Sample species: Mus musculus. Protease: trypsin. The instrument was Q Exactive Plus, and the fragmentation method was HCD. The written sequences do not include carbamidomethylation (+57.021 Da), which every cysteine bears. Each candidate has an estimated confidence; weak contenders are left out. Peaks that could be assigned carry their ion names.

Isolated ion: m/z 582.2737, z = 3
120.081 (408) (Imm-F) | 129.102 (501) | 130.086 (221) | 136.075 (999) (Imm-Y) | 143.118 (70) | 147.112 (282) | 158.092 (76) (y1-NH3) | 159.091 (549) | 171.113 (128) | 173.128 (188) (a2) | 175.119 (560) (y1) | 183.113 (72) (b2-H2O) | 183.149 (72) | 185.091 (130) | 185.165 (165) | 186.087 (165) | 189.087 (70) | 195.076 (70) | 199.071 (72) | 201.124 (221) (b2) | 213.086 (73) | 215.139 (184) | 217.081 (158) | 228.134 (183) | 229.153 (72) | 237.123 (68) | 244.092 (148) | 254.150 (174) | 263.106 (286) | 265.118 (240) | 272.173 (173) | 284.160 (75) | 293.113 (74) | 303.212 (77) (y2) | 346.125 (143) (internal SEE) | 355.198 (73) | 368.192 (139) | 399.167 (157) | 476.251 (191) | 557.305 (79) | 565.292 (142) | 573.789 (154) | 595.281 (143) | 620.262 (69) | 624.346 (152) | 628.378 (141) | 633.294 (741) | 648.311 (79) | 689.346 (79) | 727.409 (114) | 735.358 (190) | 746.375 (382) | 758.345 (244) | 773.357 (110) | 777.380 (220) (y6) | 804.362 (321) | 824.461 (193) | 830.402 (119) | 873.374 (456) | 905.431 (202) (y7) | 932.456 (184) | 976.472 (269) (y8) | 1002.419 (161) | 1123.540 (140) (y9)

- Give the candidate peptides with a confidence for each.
  ISEEYFAQTDEEKR
Confidence: very high
Not ruled out: none